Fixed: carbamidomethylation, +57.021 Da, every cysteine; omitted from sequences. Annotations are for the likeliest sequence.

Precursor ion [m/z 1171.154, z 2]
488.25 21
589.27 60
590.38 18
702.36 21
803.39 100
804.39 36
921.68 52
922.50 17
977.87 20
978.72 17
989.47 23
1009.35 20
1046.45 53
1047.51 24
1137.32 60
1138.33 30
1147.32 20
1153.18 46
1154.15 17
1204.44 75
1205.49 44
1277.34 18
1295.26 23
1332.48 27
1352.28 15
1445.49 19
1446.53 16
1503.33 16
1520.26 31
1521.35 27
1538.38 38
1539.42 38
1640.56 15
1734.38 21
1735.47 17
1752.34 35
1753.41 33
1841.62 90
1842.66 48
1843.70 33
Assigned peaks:
  488.25 y4
  589.27 y5
  702.36 y6
  803.39 y7
  989.47 y9
  1046.45 y10
  1147.32 y11
  1204.44 y12
  1332.48 y13
  1445.49 y14
  1841.62 y18
  921.68 y18++
  977.87 y19++
  1009.35 b10
  1137.32 b11
  590.38 y5 isotope
  804.39 y7 isotope
  1047.51 y10 isotope
  1138.33 b11 isotope
  1205.49 y12 isotope
  1446.53 y14 isotope
  1842.66 y18 isotope
Interpretation: SVTVIPAEVLQGTGSVTLTEALR - 99%
Chemical formula: C102H177N27O35 | Theoretical neutral mass: 2340.2900 Da | Matched intensity: 66% | Bonds covered: 12 of 22 | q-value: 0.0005 | Observed mass: 2340.293 Da

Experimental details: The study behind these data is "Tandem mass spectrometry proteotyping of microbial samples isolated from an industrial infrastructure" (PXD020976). Protease used: trypsin. Recorded on LTQ Orbitrap. The fragment scans are low resolution (about ±0.5 m/z).